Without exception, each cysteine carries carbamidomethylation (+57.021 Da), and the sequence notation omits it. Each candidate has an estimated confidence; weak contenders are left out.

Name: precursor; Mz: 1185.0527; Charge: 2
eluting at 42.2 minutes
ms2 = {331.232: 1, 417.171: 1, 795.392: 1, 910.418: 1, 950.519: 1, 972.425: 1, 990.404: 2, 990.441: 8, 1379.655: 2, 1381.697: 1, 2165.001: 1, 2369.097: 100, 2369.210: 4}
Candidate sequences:
  FGPDGACTAIPSLTADSDFDIAK (90%)
Modified residues: only the fixed ones | Calculated mass: 2368.0893 Da | Matched intensity: 93% | Precursor neutral mass: 2368.091 Da | Order not shown by the fragments: F1-G2, P3-D4, G5-I10, P11-A15, S17-D20, I21-K23
Peak labels: 331.23 -> y3 | 417.17 -> b4 | 795.39 -> y7 | 910.42 -> y8 | 972.43 -> b10-H2O | 990.44 -> b10 | 1379.66 -> y13 | 2165.00 -> y21 | 2369.10 -> precursor

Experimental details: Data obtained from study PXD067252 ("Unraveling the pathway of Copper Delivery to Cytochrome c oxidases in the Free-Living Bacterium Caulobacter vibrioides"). The analysed material came from Caulobacter vibrioides NA1000. Digestion was done with trypsin. Spectra were acquired on timsTOF Pro.